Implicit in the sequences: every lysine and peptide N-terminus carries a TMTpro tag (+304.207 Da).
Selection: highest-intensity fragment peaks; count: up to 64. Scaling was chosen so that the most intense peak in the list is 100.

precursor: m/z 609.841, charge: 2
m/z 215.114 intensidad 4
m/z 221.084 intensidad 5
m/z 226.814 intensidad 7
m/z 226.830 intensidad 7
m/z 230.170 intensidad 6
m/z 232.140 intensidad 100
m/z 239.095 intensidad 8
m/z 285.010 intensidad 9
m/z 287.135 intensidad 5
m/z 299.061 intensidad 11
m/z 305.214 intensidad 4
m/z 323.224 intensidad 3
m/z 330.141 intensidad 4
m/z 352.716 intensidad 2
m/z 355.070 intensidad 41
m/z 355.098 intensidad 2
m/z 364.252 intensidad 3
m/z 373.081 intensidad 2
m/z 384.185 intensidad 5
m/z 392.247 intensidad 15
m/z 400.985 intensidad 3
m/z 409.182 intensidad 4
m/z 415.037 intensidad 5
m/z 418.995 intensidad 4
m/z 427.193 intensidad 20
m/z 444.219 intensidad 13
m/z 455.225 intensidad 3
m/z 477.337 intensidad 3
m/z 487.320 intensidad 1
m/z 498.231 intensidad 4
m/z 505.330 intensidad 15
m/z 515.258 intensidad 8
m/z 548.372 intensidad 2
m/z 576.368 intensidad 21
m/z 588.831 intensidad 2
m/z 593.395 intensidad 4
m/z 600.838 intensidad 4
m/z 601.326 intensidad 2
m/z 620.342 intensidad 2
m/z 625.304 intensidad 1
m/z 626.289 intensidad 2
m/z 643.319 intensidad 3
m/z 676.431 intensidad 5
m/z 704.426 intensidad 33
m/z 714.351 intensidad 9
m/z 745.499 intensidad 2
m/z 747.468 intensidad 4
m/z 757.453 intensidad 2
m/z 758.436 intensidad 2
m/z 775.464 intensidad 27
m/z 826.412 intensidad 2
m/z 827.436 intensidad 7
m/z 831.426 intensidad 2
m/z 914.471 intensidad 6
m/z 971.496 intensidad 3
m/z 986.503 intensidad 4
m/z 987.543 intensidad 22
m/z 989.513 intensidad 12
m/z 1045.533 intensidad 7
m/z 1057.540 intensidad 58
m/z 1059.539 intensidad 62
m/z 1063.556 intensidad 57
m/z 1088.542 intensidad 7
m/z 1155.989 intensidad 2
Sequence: SLAQAPDGR
Assignment confidence: firm, 99%
Modified residues: only the fixed ones
Formula: C45[13C]7H88N14[15N]2O17
Monoisotopic mass: 1217.6689 Da
Bonds covered: 6 of 8
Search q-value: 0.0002
From protein: L-sorbosone dehydrogenase (sndH, Q6MP75)
Organism: Bdellovibrio bacteriovorus
Observed mass: 1217.667 Da
Residues the ladder does not order: P6-D7, G8-R9
Annotation: [(232.14, "y2"), (704.43, "b4"), (775.46, "b5"), (987.54, "b7"), (576.37, "b3"), (427.19, "y4-NH3"), (392.25, "b1"), (505.33, "b2"), (444.22, "y4"), (714.35, "y7"), (515.26, "y5"), (827.44, "y8"), (676.43, "a4"), (215.11, "y2-NH3"), (600.84, "precursor-H2O(2+)"), (305.21, "whole tag"), (330.14, "y3-NH3"), (498.23, "y5-NH3"), (747.47, "a5"), (643.32, "y6"), (364.25, "a1"), (477.34, "a2"), (548.37, "a3"), (758.44, "b5-NH3"), (626.29, "y6-NH3"), (601.33, "precursor-NH3(2+)"), (757.45, "b5-H2O"), (487.32, "b2-H2O"), (625.30, "y6-H2O")]

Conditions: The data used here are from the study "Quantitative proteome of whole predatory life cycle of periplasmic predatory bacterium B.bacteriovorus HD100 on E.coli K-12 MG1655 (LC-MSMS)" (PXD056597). Organism(s): Bdellovibrio bacteriovorus HD100. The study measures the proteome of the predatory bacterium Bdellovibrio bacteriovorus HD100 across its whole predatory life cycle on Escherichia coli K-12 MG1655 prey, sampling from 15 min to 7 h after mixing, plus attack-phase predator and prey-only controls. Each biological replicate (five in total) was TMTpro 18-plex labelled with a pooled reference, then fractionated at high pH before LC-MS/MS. Sample details: strain: HD100 and K-12 MG1655; material: cell pellet; genotype: wild type; medium: Ca/HEPES buffer. Cleavage enzyme: trypsin. Instrument | Orbitrap Fusion Lumos.